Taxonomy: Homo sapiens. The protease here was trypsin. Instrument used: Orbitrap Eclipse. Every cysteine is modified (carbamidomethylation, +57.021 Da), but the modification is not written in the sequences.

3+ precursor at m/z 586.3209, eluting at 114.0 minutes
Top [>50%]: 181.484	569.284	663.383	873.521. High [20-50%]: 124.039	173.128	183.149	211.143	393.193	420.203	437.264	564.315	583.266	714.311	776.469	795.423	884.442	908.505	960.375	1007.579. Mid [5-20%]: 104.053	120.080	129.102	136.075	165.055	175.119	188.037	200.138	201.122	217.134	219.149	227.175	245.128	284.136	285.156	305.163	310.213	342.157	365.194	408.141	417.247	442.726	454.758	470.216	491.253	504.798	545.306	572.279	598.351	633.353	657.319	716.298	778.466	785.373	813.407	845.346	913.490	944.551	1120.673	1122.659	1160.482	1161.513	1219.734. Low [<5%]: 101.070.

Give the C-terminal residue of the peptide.
Arginine, symbol R.

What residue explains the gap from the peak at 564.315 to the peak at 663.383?
A difference of 99.068 is observed; it matches valine (V), residue mass 99.068.

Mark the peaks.
| m/z | ion |
|---|---|
| 175.119 | y1 |
| 417.247 | y3 |
| 564.315 | y4 |
| 663.383 | y5 |
| 776.469 | y6 |
| 873.521 | y7 |
| 437.264 | y7(2+) |
| 944.551 | y8 |
| 342.157 | b3 |
| 470.216 | b4 |
| 569.284 | b5 |
| 813.407 | b7 |
| 884.442 | b8 |
| 442.726 | b8(2+) |
| 491.253 | b9(2+) |
| 183.149 | internal PI-28 |
| 211.143 | internal PI |
| 217.134 | internal PF-28 |
| 245.128 | internal PF |
| 310.213 | internal PIV |
| 365.194 | internal HQV |
| 101.070 | immonium Q |
| 120.080 | immonium F |

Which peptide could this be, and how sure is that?
GFHQVPFAPIVFIER
Estimated probability: 99%
Not ruled out: none
Likely interfering peptide: GM[+15.9949]GGAFVLVLYDEIKK, charge 3, m/z 585.98; its peaks: y6 795.423, y7 908.505, y8 1007.579, y10 1219.734